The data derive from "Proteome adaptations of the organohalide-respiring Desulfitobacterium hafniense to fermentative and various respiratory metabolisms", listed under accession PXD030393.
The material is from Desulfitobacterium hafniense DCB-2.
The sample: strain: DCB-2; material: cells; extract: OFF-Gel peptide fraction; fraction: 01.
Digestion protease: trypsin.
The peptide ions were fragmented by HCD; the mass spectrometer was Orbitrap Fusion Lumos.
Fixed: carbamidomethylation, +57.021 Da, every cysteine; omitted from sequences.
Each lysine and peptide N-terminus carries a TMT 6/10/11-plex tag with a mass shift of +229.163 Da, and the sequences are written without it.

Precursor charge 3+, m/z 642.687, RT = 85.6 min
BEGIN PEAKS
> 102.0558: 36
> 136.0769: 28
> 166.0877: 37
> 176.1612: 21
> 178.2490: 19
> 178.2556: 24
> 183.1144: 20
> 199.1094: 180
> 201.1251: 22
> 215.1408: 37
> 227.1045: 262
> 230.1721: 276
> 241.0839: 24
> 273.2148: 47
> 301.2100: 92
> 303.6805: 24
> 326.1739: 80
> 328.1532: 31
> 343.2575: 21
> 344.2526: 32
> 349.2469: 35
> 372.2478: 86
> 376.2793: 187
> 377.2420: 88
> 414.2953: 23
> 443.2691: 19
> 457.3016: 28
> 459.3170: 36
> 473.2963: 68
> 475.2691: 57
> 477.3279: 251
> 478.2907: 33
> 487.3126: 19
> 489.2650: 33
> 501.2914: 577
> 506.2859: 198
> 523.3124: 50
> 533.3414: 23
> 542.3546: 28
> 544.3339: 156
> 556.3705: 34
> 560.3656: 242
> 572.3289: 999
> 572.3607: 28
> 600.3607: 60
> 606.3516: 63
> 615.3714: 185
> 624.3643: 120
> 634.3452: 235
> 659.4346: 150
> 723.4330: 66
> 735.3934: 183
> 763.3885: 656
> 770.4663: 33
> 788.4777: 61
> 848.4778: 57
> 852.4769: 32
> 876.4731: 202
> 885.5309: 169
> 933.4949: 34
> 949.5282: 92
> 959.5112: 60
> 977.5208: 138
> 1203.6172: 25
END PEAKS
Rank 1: FEQEITPEVM(ox)TK (confident)
PTMs: oxidation on M10
Elemental formula: C80[13C]8H142N16[15N]2O27S
Calculated monoisotopic mass: 1925.0222 Da
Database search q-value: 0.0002
From protein: Endolytic murein transglycosylase (mltG, B8FQB6)
Position in protein: 196-207
Taxon: Desulfitobacterium hafniense
Precursor neutral mass: 1925.039 Da
Order not shown by the fragments: none
Interpreted peaks: y1 376.2793 | y2 477.3279 | y3 624.3643 | y4 723.4330 | y5 852.4769 | y6 949.5282 | y6(2+) 475.2691 | b1 377.2420 | b2 506.2859 | b3 634.3452 | b4 763.3885 | b5 876.4731 | b6 977.5208 | b8 1203.6172 | y2-H2O 459.3170 | y3-CH4SO 560.3656 | y3-H2O(2+) 303.6805 | y4-CH4SO 659.4346 | y5-CH4SO 788.4777 | y6-CH4SO 885.5309 | y6-CH4SO(2+) 443.2691 | b6-H2O 959.5112 | a1 349.2469 | a2 478.2907 | a3 606.3516 | a4 735.3934 | a5 848.4778 | PEV internal 326.1739 | TPE internal 328.1532 | E immonium 102.0558 | cleaved tag 230.1721